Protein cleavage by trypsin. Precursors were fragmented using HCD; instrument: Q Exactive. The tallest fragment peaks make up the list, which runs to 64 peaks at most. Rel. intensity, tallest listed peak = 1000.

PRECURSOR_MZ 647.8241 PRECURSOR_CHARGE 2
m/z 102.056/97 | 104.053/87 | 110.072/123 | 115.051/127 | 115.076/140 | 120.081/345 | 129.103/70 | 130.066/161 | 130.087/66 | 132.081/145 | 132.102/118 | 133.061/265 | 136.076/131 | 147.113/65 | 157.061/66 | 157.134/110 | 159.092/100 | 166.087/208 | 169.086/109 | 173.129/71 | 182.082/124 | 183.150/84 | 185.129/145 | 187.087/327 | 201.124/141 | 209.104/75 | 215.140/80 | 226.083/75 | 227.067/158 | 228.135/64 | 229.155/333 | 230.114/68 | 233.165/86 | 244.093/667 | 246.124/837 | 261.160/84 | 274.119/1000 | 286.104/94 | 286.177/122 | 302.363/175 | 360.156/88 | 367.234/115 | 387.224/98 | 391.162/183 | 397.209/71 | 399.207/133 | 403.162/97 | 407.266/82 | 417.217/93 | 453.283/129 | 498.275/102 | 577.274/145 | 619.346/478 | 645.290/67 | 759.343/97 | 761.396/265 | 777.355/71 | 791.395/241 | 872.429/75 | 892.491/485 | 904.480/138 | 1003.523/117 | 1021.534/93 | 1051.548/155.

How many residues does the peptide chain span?
The peptide has 11 residues.

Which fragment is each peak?
y1 +K	147.113
y3 +FI	407.266
y5 +PD	619.346
y7 +GD	791.395
y8 +L	904.480
y9 +F	1051.548
b2 +DQ	244.093
b3 +F	391.162
y1-H2O	129.103
y1-NH3	130.087
b2-H2O	226.083
b2-NH3	227.067
internal-PDF	360.156
imm(F)	120.081

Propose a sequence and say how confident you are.
DQFLGDPDFIK
Certainty: secure
Alternatives: none

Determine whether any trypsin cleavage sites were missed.
Zero missed sites.

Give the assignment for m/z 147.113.
The peak at m/z 147.113 is the ion y1, which here means the last residue (K), charge 1+.

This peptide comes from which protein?
Glutathione hydrolase proenzyme (ggt, A0A2S6F626), residues 322 to 332.